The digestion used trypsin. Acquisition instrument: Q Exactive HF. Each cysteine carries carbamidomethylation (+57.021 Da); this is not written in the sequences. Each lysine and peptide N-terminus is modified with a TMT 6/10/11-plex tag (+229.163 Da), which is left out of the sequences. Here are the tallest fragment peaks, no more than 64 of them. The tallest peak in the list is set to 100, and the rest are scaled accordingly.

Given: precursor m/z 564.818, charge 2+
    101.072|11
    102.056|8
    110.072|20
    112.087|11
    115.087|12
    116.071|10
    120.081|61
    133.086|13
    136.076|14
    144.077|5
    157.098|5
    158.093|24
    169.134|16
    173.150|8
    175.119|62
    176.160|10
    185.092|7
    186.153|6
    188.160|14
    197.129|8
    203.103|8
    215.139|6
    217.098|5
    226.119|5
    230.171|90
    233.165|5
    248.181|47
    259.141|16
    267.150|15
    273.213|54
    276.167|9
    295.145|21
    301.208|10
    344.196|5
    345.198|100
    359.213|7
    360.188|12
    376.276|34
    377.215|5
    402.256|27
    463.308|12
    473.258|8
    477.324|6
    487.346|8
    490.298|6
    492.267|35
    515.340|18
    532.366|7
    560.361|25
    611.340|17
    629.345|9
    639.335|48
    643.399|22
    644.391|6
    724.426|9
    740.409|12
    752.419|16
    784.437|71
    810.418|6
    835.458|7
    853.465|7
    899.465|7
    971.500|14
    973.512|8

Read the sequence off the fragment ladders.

The 2+ precursor ion, m/z 564.818, has neutral mass 1127.621 Da.

The y series is read from the C-terminus and starts from water plus a proton (19.018):
y1 175.119: +156.101 = R
y2 276.167: +101.048 = T
y3 377.215: +101.048 = T
y4 490.298: +113.083 = L/I
y6 784.437: +294.139 = perhaps F + F
MH+ minus the last y ion: 344.19 = perhaps D, after taking off the terminal +229.16

We read the b series from the N-terminus, starting from a proton (1.007):
b1 345.198: +344.191 = perhaps D, after taking off the terminal +229.16
b2 492.267: +147.069 = F
b3 639.335: +147.068 = F
b4 752.419: +113.084 = L/I
b5 853.465: +101.046 = T
What is left from the last b ion to MH+ less water: 257.15 = a gap that could be R + T

Putting the steps together: (344.191 Da)FFLTTR. This is not a full sequence. L stands for leucine or isoleucine, which have the same mass.

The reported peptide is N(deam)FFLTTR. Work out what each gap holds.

The gap of 344.191 is (tmt)-N(deam), calculated 344.190.
Total: 1127.618 Da calculated, 1127.621 Da from the precursor.

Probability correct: 99%
Fragment matches: 345.20 [b(1)], 230.17 [tag ion], 784.44 [y(6)], 175.12 [y(1)], 120.08 [Imm-F], 639.34 [b(3)], 492.27 [b(2)], 158.09 [y(1)-NH3], 295.15 [internal FF], 611.34 [a(3)], 259.14 [y(2)-NH3], 752.42 [b(4)], 267.15 [internal FF-CO], 360.19 [y(3)-NH3], 112.09 [Imm-R-NH3], 276.17 [y(2)], 724.43 [a(4)], 197.13 [internal LT-H2O], 203.10 [internal TT], 835.46 [b(5)-H2O], 185.09 [internal TT-H2O], 853.47 [b(5)], 215.14 [internal LT], 490.30 [y(4)], 377.22 [y(3)]